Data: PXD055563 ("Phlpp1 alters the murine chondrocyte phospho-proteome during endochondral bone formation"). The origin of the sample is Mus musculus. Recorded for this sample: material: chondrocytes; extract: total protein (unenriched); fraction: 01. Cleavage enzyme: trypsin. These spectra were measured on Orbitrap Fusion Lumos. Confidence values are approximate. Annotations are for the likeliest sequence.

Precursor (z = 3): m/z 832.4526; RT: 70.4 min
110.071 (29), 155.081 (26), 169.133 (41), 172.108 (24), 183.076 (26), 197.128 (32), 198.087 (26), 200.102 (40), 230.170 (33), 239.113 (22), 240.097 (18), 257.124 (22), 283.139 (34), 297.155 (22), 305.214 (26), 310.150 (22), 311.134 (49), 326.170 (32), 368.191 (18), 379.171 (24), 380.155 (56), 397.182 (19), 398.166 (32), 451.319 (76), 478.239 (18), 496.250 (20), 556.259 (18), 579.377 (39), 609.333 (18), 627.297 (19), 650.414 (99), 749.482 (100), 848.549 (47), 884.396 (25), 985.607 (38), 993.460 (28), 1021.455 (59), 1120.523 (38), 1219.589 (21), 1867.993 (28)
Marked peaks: 110.071 [imm. H] | 169.133 [int(PV-CO)] | 172.108 [a2] | 183.076 [b2-NH3] | 197.128 [int(PV)] | 200.102 [b2] | 239.113 [b3-H2O] | 240.097 [b3-NH3] | 257.124 [b3] | 305.214 [cleaved tag] | 310.150 [b4-H2O] | 311.134 [b4-NH3] | 326.170 [int(PVE)] | 397.182 [b5-H2O] | 398.166 [b5-NH3] | 451.319 [y1] | 496.250 [b6-H2O] | 556.259 [int(PVETE)] | 579.377 [y2] | 609.333 [b7-H2O] | 627.297 [int(PVETEA)] | 650.414 [y3] | 749.482 [y4] | 848.549 [y5] | 985.607 [y6]
Ranking: {"QAGASVLPVETEAQEHVVAQK(+304.21)": "90%"}
Modifications: a TMTpro tag on K21 | Precursor error: +0.3 ppm | Cleavages seen: 8 of 20 | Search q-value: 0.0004